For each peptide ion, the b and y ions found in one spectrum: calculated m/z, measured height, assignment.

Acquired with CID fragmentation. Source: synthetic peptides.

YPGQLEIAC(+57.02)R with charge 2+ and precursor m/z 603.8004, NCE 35
pic 175.119 intensité 2.0 y1
pic 261.123 intensité 6.1 b2
pic 318.145 intensité 3.0 b3
pic 335.150 intensité 10.1 y2
pic 381.202 intensité 1.0 y6 2+
pic 406.187 intensité 20.8 y3
pic 445.232 intensité 1.9 y7 2+
pic 446.203 intensité 9.8 b4
pic 473.742 intensité 2.9 y8 2+
pic 519.271 intensité 22.3 y4
pic 522.269 intensité 100.0 y9 2+
pic 559.287 intensité 11.4 b5
pic 648.313 intensité 39.6 y5
pic 688.330 intensité 6.5 b6
pic 761.397 intensité 42.6 y6
pic 801.414 intensité 6.5 b7
pic 872.451 intensité 4.4 b8
pic 889.456 intensité 8.2 y7
pic 946.477 intensité 37.4 y8
pic 1032.482 intensité 2.2 b9
pic 1043.530 intensité 3.7 y9

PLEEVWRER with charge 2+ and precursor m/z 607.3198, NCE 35
pic 175.119 intensité 14.4 y1
pic 211.144 intensité 16.4 b2
pic 304.162 intensité 14.0 y2
pic 323.675 intensité 1.5 y4 2+
pic 340.187 intensité 20.8 b3
pic 373.209 intensité 20.7 y5 2+
pic 437.730 intensité 86.2 y6 2+
pic 455.743 intensité 3.1 b7 2+
pic 460.263 intensité 9.8 y3
pic 469.229 intensité 33.7 b4
pic 502.251 intensité 31.0 y7 2+
pic 520.264 intensité 3.9 b8 2+
pic 558.793 intensité 36.3 y8 2+
pic 568.298 intensité 17.0 b5
pic 646.342 intensité 20.5 y4
pic 745.410 intensité 25.2 y5
pic 754.377 intensité 6.4 b6
pic 874.453 intensité 10.5 y6
pic 910.478 intensité 19.7 b7
pic 1003.496 intensité 10.4 y7
pic 1039.521 intensité 100.0 b8
pic 1116.580 intensité 2.6 y8

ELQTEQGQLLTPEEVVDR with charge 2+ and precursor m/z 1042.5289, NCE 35
pic 290.146 intensité 0.1 y2
pic 371.193 intensité 0.9 b3
pic 389.214 intensité 1.9 y3
pic 472.240 intensité 0.5 b4
pic 488.283 intensité 2.9 y4
pic 529.280 intensité 0.2 y9 2+
pic 601.283 intensité 2.5 b5
pic 617.325 intensité 3.1 y5
pic 678.362 intensité 0.2 y12 2+
pic 729.341 intensité 2.1 b6
pic 742.391 intensité 0.6 y13 2+
pic 746.368 intensité 1.0 y6
pic 786.363 intensité 1.8 b7
pic 806.912 intensité 0.3 y14 2+
pic 843.421 intensité 100.0 y7
pic 857.436 intensité 0.8 y15 2+
pic 914.421 intensité 6.4 b8
pic 921.466 intensité 4.0 y16 2+
pic 944.468 intensité 80.5 y8
pic 1027.505 intensité 11.0 b9
pic 1057.552 intensité 25.7 y9
pic 1140.589 intensité 27.8 b10
pic 1170.636 intensité 16.7 y10
pic 1241.637 intensité 32.2 b11
pic 1298.695 intensité 3.4 y11
pic 1338.690 intensité 1.2 b12
pic 1355.717 intensité 12.4 y12
pic 1467.733 intensité 2.0 b13
pic 1483.775 intensité 6.9 y13
pic 1596.775 intensité 0.8 b14
pic 1612.818 intensité 1.5 y14
pic 1695.844 intensité 1.8 b15
pic 1713.865 intensité 1.9 y15
pic 1794.912 intensité 1.2 b16
pic 1909.939 intensité 1.0 b17

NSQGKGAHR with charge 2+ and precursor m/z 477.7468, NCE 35
pic 175.119 intensité 42.6 y1
pic 202.082 intensité 9.1 b2
pic 258.132 intensité 11.2 b5 2+
pic 284.669 intensité 1.9 y5 2+
pic 312.178 intensité 28.1 y2
pic 313.180 intensité 13.6 y6 2+
pic 322.162 intensité 1.0 b7 2+
pic 330.141 intensité 15.6 b3
pic 377.209 intensité 34.0 y7 2+
pic 383.215 intensité 12.3 y3
pic 387.162 intensité 19.7 b4
pic 390.691 intensité 7.8 b8 2+
pic 420.725 intensité 77.2 y8 2+
pic 440.236 intensité 100.0 y4
pic 515.257 intensité 6.9 b5
pic 568.331 intensité 22.8 y5
pic 572.279 intensité 4.9 b6
pic 625.353 intensité 86.5 y6
pic 643.316 intensité 7.0 b7
pic 753.411 intensité 25.5 y7
pic 780.375 intensité 41.2 b8
pic 840.443 intensité 1.2 y8

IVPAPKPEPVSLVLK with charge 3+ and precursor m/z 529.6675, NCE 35
pic 213.160 intensité 7.2 b2
pic 260.197 intensité 0.1 y2
pic 310.213 intensité 0.1 b3
pic 359.265 intensité 0.1 y3
pic 378.255 intensité 0.3 y7 2+
pic 381.250 intensité 0.1 b4
pic 416.750 intensité 0.3 b8 2+
pic 465.276 intensité 0.1 b9 2+
pic 472.349 intensité 0.1 y4
pic 491.303 intensité 0.1 y9 2+
pic 514.811 intensité 0.1 b10 2+
pic 558.327 intensité 0.1 b11 2+
pic 559.381 intensité 0.1 y5
pic 603.876 intensité 0.7 y11 2+
pic 606.397 intensité 0.1 b6
pic 614.869 intensité 0.1 b12 2+
pic 664.403 intensité 0.1 b13 2+
pic 687.921 intensité 100.0 y13 2+
pic 703.450 intensité 0.1 b7
pic 720.945 intensité 0.1 b14 2+
pic 737.456 intensité 0.2 y14 2+
pic 755.503 intensité 0.1 y7
pic 832.493 intensité 0.1 b8
pic 981.598 intensité 0.1 y9
pic 1115.646 intensité 0.1 b11

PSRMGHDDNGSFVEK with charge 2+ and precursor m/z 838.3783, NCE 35
pic 276.155 intensité 6.8 y2
pic 341.193 intensité 6.8 b3
pic 375.224 intensité 11.9 y3
pic 390.698 intensité 2.2 y7 2+
pic 391.174 intensité 1.4 b7 2+
pic 448.211 intensité 2.0 y8 2+
pic 448.688 intensité 2.0 b8 2+
pic 472.234 intensité 3.4 b4
pic 522.292 intensité 8.0 y4
pic 529.255 intensité 8.1 b5
pic 534.220 intensité 1.8 b10 2+
pic 574.254 intensité 3.5 y10 2+
pic 577.736 intensité 8.3 b11 2+
pic 609.324 intensité 6.7 y5
pic 651.270 intensité 34.7 b12 2+
pic 666.314 intensité 23.3 b6
pic 666.346 intensité 23.3 y6
pic 668.285 intensité 1.8 y12 2+
pic 700.804 intensité 49.1 b13 2+
pic 746.336 intensité 7.8 y13 2+
pic 765.326 intensité 100.0 b14 2+
pic 780.389 intensité 77.1 y7
pic 781.341 intensité 95.3 b7
pic 789.852 intensité 15.1 y14 2+
pic 895.416 intensité 45.4 y8
pic 896.368 intensité 93.9 b8
pic 1010.411 intensité 22.8 b9
pic 1010.443 intensité 22.8 y9
pic 1067.432 intensité 6.0 b10
pic 1147.501 intensité 20.8 y10
pic 1154.464 intensité 6.9 b11
pic 1204.523 intensité 4.2 y11
pic 1301.533 intensité 16.4 b12
pic 1335.563 intensité 6.7 y12
pic 1400.601 intensité 32.8 b13
pic 1529.644 intensité 9.7 b14

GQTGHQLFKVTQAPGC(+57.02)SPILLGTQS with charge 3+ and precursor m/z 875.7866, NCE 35
pic 287.135 intensité 1.8 b3
pic 305.141 intensité 0.7 b6 2+
pic 335.156 intensité 0.3 y3
pic 344.156 intensité 1.0 b4
pic 361.683 intensité 1.3 b7 2+
pic 392.178 intensité 6.3 y4
pic 435.217 intensité 0.9 b8 2+
pic 481.215 intensité 2.7 b5
pic 499.264 intensité 3.3 b9 2+
pic 505.262 intensité 7.4 y5
pic 548.799 intensité 1.7 b10 2+
pic 599.322 intensité 2.5 b11 2+
pic 609.274 intensité 1.8 b6
pic 618.346 intensité 13.0 y6
pic 663.352 intensité 16.7 b12 2+
pic 698.870 intensité 38.9 b13 2+
pic 722.358 intensité 6.1 b7
pic 731.430 intensité 0.3 y7
pic 747.397 intensité 5.9 b14 2+
pic 828.483 intensité 8.4 y8
pic 855.923 intensité 28.1 b16 2+
pic 869.426 intensité 4.6 b8
pic 899.439 intensité 14.3 b17 2+
pic 915.515 intensité 7.6 y9
pic 947.965 intensité 3.7 b18 2+
pic 952.501 intensité 2.1 y18 2+
pic 997.521 intensité 2.0 b9
pic 1009.043 intensité 2.5 y19 2+
pic 1061.049 intensité 51.2 b20 2+
pic 1073.072 intensité 2.8 y20 2+
pic 1075.545 intensité 3.4 y10
pic 1096.590 intensité 1.7 b10
pic 1117.591 intensité 100.0 b21 2+
pic 1132.567 intensité 3.3 y11
pic 1141.602 intensité 2.1 y21 2+
pic 1146.102 intensité 5.1 b22 2+
pic 1196.626 intensité 24.5 b23 2+
pic 1197.637 intensité 18.6 b11
pic 1229.620 intensité 23.9 y12
pic 1260.655 intensité 1.2 b24 2+
pic 1284.666 intensité 1.5 y24 2+
pic 1300.657 intensité 4.5 y13
pic 1325.696 intensité 1.1 b12
pic 1396.733 intensité 2.4 b13
pic 1428.715 intensité 0.8 y14
pic 1493.786 intensité 0.5 b14
pic 1628.831 intensité 0.3 y16

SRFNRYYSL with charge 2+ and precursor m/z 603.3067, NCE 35
pic 219.134 intensité 26.5 y2
pic 244.140 intensité 15.9 b2
pic 253.130 intensité 0.1 b4 2+
pic 331.180 intensité 49.3 b5 2+
pic 351.184 intensité 0.9 y5 2+
pic 382.197 intensité 12.7 y3
pic 391.209 intensité 5.8 b3
pic 408.206 intensité 6.4 y6 2+
pic 412.712 intensité 21.7 b6 2+
pic 481.740 intensité 1.6 y7 2+
pic 494.243 intensité 42.7 b7 2+
pic 505.252 intensité 12.2 b4
pic 537.759 intensité 100.0 b8 2+
pic 545.261 intensité 3.2 y4
pic 559.791 intensité 12.6 y8 2+
pic 661.353 intensité 7.9 b5
pic 701.362 intensité 10.7 y5
pic 815.405 intensité 20.4 y6
pic 824.416 intensité 1.3 b6
pic 962.473 intensité 75.8 y7
pic 987.480 intensité 0.9 b7
pic 1074.512 intensité 0.4 b8

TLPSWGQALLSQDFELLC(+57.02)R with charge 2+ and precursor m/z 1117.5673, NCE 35
pic 335.150 intensité 7.1 y2
pic 399.224 intensité 0.4 b4
pic 448.234 intensité 14.9 y3
pic 561.318 intensité 20.1 y4
pic 584.277 intensité 0.7 y9 2+
pic 585.303 intensité 1.9 b5
pic 640.819 intensité 0.5 y10 2+
pic 642.325 intensité 1.3 b6
pic 690.360 intensité 13.6 y5
pic 697.361 intensité 0.6 y11 2+
pic 732.879 intensité 0.4 y12 2+
pic 770.383 intensité 4.3 b7
pic 796.909 intensité 0.4 y13 2+
pic 825.419 intensité 4.6 y14 2+
pic 837.429 intensité 19.6 y6
pic 841.420 intensité 8.4 b8
pic 952.456 intensité 26.4 y7
pic 954.504 intensité 17.6 b9
pic 961.975 intensité 0.8 y16 2+
pic 1067.588 intensité 22.3 b10
pic 1080.514 intensité 26.1 y8
pic 1154.620 intensité 3.0 b11
pic 1167.546 intensité 100.0 y9
pic 1280.630 intensité 55.9 y10
pic 1282.679 intensité 22.3 b12
pic 1393.714 intensité 35.9 y11
pic 1397.706 intensité 4.8 b13
pic 1464.752 intensité 18.9 y12
pic 1544.774 intensité 3.7 b14
pic 1592.810 intensité 6.3 y13
pic 1649.832 intensité 20.3 y14
pic 1673.817 intensité 5.9 b15
pic 1786.901 intensité 4.1 b16
pic 1835.911 intensité 2.5 y15
pic 1899.985 intensité 3.7 b17
pic 1922.943 intensité 1.3 y16

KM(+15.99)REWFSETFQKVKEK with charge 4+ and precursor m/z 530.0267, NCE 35
pic 168.444 intensité 0.3 y4 3+
pic 211.143 intensité 0.7 y5 3+
pic 252.163 intensité 1.6 y4 2+
pic 253.829 intensité 0.7 y6 3+
pic 276.138 intensité 6.2 b2
pic 276.155 intensité 6.2 y2
pic 281.144 intensité 2.2 b4 2+
pic 298.815 intensité 2.7 b6 3+
pic 316.211 intensité 2.5 y5 2+
pic 336.534 intensité 1.3 y8 3+
pic 374.184 intensité 5.5 b5 2+
pic 379.549 intensité 1.7 y9 3+
pic 404.250 intensité 7.5 y3
pic 404.522 intensité 7.5 b9 3+
pic 432.239 intensité 2.1 b3
pic 447.718 intensité 7.2 b6 2+
pic 453.545 intensité 3.4 b10 3+
pic 453.774 intensité 4.8 y7 2+
pic 457.582 intensité 3.7 y11 3+
pic 491.234 intensité 4.5 b7 2+
pic 496.231 intensité 11.5 b11 3+
pic 503.319 intensité 34.6 y4
pic 504.298 intensité 32.7 y8 2+
pic 555.755 intensité 14.6 b8 2+
pic 561.281 intensité 4.2 b4
pic 562.623 intensité 2.3 y13 3+
pic 568.819 intensité 3.7 y9 2+
pic 571.952 intensité 11.1 b13 3+
pic 606.279 intensité 33.4 b9 2+
pic 612.335 intensité 18.7 y10 2+
pic 614.650 intensité 25.7 b14 3+
pic 614.656 intensité 25.7 y14 3+
pic 631.414 intensité 28.6 y5
pic 663.668 intensité 100.0 y15 3+
pic 679.814 intensité 20.7 b10 2+
pic 685.869 intensité 8.4 y11 2+
pic 743.843 intensité 24.5 b11 2+
pic 747.361 intensité 3.2 b5
pic 759.472 intensité 7.4 y6
pic 778.909 intensité 4.2 y12 2+
pic 807.890 intensité 7.6 b12 2+
pic 843.430 intensité 3.5 y13 2+
pic 857.424 intensité 9.1 b13 2+
pic 894.429 intensité 2.0 b6
pic 906.541 intensité 0.9 y7
pic 921.472 intensité 2.7 b14 2+
pic 921.481 intensité 2.7 y14 2+
pic 981.461 intensité 0.3 b7
pic 994.999 intensité 0.1 y15 2+
pic 1007.588 intensité 0.6 y8
pic 1110.504 intensité 1.0 b8
pic 1136.631 intensité 0.1 y9
pic 1211.551 intensité 0.3 b9
pic 1223.663 intensité 0.3 y10
pic 1358.620 intensité 0.6 b10
pic 1486.678 intensité 0.1 b11

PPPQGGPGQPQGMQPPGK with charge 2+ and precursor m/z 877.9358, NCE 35
pic 301.187 intensité 11.5 y3
pic 398.240 intensité 90.5 y4
pic 420.224 intensité 5.8 b4
pic 470.239 intensité 1.9 y9 2+
pic 477.246 intensité 3.3 b5
pic 526.298 intensité 5.2 y5
pic 534.267 intensité 2.0 b6
pic 534.269 intensité 2.0 y10 2+
pic 611.306 intensité 2.0 y12 2+
pic 631.320 intensité 3.8 b7
pic 639.817 intensité 0.8 y13 2+
pic 657.339 intensité 2.9 y6
pic 668.327 intensité 2.4 y14 2+
pic 688.341 intensité 5.6 b8
pic 714.360 intensité 13.8 y7
pic 732.357 intensité 5.1 y15 2+
pic 780.883 intensité 56.6 y16 2+
pic 816.400 intensité 46.0 b9
pic 829.409 intensité 97.9 y17 2+
pic 842.419 intensité 5.7 y8
pic 913.453 intensité 1.6 b10
pic 939.472 intensité 51.7 y9
pic 1041.511 intensité 9.2 b11
pic 1067.530 intensité 1.8 y10
pic 1098.533 intensité 4.0 b12
pic 1124.552 intensité 1.5 y11
pic 1221.604 intensité 9.1 y12
pic 1229.573 intensité 15.2 b13
pic 1278.626 intensité 5.8 y13
pic 1335.647 intensité 11.2 y14
pic 1357.632 intensité 100.0 b14
pic 1454.685 intensité 1.4 b15
pic 1551.737 intensité 0.2 b16
pic 1560.759 intensité 14.2 y16
pic 1608.759 intensité 2.5 b17